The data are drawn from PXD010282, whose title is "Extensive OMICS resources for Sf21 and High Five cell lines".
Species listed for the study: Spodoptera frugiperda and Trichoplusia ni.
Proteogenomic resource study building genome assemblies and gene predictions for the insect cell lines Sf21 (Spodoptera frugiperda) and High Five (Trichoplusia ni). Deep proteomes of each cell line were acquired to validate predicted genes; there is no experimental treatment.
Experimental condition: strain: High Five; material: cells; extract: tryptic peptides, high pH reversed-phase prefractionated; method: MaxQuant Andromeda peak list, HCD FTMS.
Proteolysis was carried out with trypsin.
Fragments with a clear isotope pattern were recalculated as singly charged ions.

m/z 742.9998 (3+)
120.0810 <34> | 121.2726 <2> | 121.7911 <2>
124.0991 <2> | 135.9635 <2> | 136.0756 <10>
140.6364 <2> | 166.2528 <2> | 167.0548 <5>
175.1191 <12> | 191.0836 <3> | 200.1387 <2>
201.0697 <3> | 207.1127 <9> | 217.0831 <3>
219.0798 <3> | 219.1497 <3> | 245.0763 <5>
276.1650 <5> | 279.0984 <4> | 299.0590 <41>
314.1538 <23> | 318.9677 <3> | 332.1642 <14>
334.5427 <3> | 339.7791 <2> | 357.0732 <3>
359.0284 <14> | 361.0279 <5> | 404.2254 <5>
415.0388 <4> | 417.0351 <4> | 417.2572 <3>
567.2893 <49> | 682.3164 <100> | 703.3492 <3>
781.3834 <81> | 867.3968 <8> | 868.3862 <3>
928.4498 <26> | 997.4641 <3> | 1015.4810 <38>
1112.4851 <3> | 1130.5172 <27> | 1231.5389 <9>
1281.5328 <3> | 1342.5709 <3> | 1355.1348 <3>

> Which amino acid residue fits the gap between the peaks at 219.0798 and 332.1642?
Here the gap is 113.0844, a match for leucine or isoleucine (L/I) with its residue mass of 113.0841.

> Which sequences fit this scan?
MSLIGSYDETDSFVDYQTR
Certainty: very high, 99%

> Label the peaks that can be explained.
120.0810 is Imm-F; 136.0756 is Imm-Y; 175.1191 is y1+; 191.0836 is a2+; 201.0697 is b2-H2O+; 217.0831 is int(TD); 219.0798 is b2+; 245.0763 is int(DE); 276.1650 is y2+; 279.0984 is int(YD); 314.1538 is b3-H2O+; 332.1642 is b3+; 404.2254 is y3+; 567.2893 is y4+; 682.3164 is y5+; 781.3834 is y6+; 867.3968 is b8+; 928.4498 is y7+; 1015.4810 is y8+; 1130.5172 is y9+; 1281.5328 is b12-H2O+

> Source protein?
Talin-1 isoform X1 (LOC113499982, A0A7E5W6Y1, Trichoplusia ni), residues 1859 to 1877.

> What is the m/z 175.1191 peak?
The ion y1+ accounts for m/z 175.1191: the last residue (R), charge 1+.

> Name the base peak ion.
The signal at m/z 682.3164 corresponds to y5+, namely the last 5 residues (DYQTR), charge 1+.